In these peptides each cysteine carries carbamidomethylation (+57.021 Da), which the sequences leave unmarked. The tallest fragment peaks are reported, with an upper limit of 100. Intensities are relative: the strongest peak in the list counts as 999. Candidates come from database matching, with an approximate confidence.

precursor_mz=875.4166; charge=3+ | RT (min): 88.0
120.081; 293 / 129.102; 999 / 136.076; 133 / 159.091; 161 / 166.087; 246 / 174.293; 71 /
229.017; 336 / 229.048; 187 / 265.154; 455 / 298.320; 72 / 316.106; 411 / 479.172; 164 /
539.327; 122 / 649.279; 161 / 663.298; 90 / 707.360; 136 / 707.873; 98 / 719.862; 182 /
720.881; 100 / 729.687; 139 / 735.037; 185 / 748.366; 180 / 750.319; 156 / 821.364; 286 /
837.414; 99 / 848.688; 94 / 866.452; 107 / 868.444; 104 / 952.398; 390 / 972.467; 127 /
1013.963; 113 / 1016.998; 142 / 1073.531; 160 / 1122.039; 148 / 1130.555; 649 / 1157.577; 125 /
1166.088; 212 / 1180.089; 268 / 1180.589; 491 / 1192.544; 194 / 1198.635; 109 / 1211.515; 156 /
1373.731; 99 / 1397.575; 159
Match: KLDELGSKGLWADCVMATGLYHC (0.90)
PTMs: only the fixed ones
Theoretical neutral mass: 2623.2233 Da
Explained intensity: 28%
Cleavages seen: 9 of 22
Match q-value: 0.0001
Protein match: Claudin-11 (CLDN11, O75508)
Organism: Homo sapiens
Measured neutral mass: 2623.228 Da
Residues whose order the peaks leave open: K1-W11, A12-D13, C14-V15, H22-C23
Identified fragments:
316.11: y2
479.17: y3
649.28: y5
750.32: y6
821.36: y7
952.40: y8
1211.52: y10
1397.58: y12
707.36: b13++
1017.00: b19++
1073.53: b20++
136.08: immonium Y
159.09: immonium W

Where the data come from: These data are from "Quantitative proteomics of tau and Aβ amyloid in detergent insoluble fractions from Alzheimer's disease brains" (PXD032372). Species sampled: Homo sapiens. Experimental condition: material: frontal cortex; clinical group: Alzheimer's disease. Proteolytic enzyme: Lys-N. Instrument and fragmentation method: Orbitrap Eclipse, HCD.